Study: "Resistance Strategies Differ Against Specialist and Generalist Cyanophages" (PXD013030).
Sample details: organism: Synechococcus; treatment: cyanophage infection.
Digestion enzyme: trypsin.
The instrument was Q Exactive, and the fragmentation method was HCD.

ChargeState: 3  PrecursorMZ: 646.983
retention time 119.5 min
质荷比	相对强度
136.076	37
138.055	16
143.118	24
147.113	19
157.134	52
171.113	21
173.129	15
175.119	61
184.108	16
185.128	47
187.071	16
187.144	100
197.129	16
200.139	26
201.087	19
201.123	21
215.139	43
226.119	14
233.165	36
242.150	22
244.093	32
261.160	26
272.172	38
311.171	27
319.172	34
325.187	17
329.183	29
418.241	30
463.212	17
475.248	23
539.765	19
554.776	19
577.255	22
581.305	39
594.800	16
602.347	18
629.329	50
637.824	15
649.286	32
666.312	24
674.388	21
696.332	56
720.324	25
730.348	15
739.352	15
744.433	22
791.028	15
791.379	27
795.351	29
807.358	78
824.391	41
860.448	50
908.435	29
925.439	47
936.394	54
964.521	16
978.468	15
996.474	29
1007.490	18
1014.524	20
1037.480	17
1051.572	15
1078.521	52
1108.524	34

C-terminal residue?
R (arginine).

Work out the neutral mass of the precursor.
Computed: 1937.927 Da. Method: (m/z − 1.00728) × 3.

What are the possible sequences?
IFNSPQQQATQDYVSGR (prob. 0.99)

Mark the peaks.
immonium Y: 136.076
y1: 175.119
a2: 233.165
b2: 261.160
y3: 319.172
y4: 418.241
y5: 581.305
y6: 696.332
y13-H2O(2+): 730.348
y13(2+): 739.352
y7-NH3: 807.358
y7: 824.391
y8: 925.439
y9-H2O: 978.468
y9: 996.474
Probably mixed in: ADGLESAWC[+57.0215]QR (2+), giving b2 187.071, b3 244.093, y3 463.212, y4 649.286, y5 720.324, y7 936.394